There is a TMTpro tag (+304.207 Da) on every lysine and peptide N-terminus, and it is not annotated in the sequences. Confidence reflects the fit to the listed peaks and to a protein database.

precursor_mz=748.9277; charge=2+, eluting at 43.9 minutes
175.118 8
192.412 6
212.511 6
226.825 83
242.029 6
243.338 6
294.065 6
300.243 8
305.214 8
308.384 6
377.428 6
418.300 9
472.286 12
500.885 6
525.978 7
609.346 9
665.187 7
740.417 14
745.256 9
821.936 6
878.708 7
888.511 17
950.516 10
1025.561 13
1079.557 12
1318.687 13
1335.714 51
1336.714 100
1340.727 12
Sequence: IENGGLHPVTR
Posterior probability: 0.99
Other contenders: none
Modified residues: only the fixed ones; Formula: C59[13C]7H110N18[15N]2O19; Monoisotopic mass: 1495.8432 Da; Bonds covered: 5 of 10; Precursor neutral mass: 1495.841 Da; Order taken from the database: N3-L6, P8-T10
Peaks accounted for: {"y1": 175.118, "whole tag": 305.214, "b1": 418.300, "y4": 472.286, "y5": 609.346, "precursor-NH3²⁺": 740.417, "b6": 888.511, "y9": 950.516, "b7": 1025.561, "y10": 1079.557}

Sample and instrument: Cleaved with trypsin. Which instrument? Orbitrap Fusion Lumos.